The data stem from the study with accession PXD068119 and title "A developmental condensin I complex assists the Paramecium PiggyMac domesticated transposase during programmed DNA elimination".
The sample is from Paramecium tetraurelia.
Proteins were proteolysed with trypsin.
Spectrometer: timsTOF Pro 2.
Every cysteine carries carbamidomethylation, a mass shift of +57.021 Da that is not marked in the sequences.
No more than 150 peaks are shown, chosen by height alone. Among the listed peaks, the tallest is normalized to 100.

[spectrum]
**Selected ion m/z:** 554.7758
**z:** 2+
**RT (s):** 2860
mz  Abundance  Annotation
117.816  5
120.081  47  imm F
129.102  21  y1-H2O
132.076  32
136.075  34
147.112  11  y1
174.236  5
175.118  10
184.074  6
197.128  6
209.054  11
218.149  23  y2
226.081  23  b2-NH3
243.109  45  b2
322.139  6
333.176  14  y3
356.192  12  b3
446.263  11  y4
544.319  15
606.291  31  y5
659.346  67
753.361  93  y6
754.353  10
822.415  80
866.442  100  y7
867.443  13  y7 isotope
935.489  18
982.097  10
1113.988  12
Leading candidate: NQLFCIDAK - 99%
Mods: only the fixed ones
Chemical formula: C48H77N13O15S
Calculated monoisotopic mass: 1107.5383 Da
Precursor mass error: -1.1 ppm
Intensity explained: 58%
Bond coverage: 7 of 8
Observed mass: 1107.537 Da
Residues the ladder does not order: N1-Q2